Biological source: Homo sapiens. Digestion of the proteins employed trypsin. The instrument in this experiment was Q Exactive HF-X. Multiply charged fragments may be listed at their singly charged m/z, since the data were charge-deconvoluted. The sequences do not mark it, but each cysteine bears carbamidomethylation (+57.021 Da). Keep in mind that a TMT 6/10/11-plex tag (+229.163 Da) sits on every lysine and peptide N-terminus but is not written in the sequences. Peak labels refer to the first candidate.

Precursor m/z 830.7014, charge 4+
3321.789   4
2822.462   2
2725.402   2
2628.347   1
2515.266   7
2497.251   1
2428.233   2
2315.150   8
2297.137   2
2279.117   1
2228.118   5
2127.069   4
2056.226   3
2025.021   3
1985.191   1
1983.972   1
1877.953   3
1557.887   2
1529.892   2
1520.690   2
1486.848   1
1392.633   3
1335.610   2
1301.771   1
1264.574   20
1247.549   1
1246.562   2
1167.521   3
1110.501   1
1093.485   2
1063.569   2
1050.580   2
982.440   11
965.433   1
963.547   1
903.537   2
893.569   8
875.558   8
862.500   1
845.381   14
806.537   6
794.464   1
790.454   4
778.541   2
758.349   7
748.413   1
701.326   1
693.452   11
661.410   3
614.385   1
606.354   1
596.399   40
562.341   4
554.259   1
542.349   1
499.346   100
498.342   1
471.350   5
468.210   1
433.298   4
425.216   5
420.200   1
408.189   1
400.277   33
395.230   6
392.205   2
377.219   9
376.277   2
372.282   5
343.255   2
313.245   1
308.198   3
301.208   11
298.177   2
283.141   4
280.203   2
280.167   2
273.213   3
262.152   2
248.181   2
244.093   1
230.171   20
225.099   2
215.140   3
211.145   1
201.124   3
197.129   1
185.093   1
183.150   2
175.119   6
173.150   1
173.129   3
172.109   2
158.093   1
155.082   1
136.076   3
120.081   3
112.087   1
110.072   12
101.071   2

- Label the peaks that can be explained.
  175.119 y1; 262.152 y2; 425.216 y3; 554.259 y4; 701.326 y5; 758.349 y6; 845.381 y7; 982.440 y8; 1110.501 y9; 1167.521 y10; 1264.574 y11; 1335.610 y12; 1392.633 y13; 1520.690 y14; 1877.953 y15; 2025.021 y16; 301.208 b1; 400.277 b2; 499.346 b3; 596.399 b4; 693.452 b5; 806.537 b6; 893.569 b7; 1985.191 b15; 2056.226 b16; 158.093 y1-NH3; 408.189 y3-NH3; 1246.562 y11-H2O; 1247.549 y11-NH3; 2297.137 y19-NH3; 2497.251 y21-NH3; 875.558 b7-H2O; 273.213 a1; 372.282 a2; 471.350 a3; 778.541 a6; 155.082 PG internal; 173.129 IS-CO internal; 183.150 PI-CO internal; 197.129 VP internal; 201.124 IS internal; 211.145 PI internal; 225.099 HS internal; 280.167 PIS-H2O internal; 283.141 PGQ internal; 298.177 PIS internal; 308.198 PPI internal; 395.230 PPIS internal; 420.200 PGQH internal; 614.385 KQGA internal; 101.071 imm. Q; 110.072 imm. H; 112.087 imm. R-NH3; 120.081 imm. F; 136.076 imm. Y; 230.171 tag ion

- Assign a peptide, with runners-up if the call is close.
  AVVPPISLSTTFKQGAPGQHSGFEYSR
Match confidence: 0.99

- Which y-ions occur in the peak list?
  y1, y2, y3, y4, y5, y6, y7, y8, y9, y10, y11, y12, y13, y14, y15 and y16.

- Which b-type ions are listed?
  b1, b2, b3, b4, b5, b6, b7, b15 and b16.